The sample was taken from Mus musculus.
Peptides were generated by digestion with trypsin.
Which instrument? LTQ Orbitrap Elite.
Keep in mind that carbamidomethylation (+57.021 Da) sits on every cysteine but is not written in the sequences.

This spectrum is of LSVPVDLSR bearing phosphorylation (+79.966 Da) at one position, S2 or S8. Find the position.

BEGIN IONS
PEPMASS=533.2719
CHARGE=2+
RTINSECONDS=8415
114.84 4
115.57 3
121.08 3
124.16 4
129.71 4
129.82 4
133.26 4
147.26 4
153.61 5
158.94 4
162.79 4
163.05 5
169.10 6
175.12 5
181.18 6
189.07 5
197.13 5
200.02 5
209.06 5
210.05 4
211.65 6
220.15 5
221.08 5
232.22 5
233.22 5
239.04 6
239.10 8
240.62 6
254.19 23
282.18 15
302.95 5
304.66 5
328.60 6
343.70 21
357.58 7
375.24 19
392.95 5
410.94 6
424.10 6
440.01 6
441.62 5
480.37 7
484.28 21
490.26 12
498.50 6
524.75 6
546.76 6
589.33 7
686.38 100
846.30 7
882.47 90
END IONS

Take y6++ at 343.70, y3+ at 375.24 and y6+ at 686.38: this evidence fits S2 and not S8. The modification is assigned to S2: LS[+79.9663]VPVDLSR.

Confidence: confident, 99%
Fragment annotation: 686.38 (y6+), 343.70 (y6++), 484.28 (prec-H3PO4++), 375.24 (y3+), 282.18 (b3-H3PO4+), 490.26 (y4+), 589.33 (y5+), 175.12 (y1+)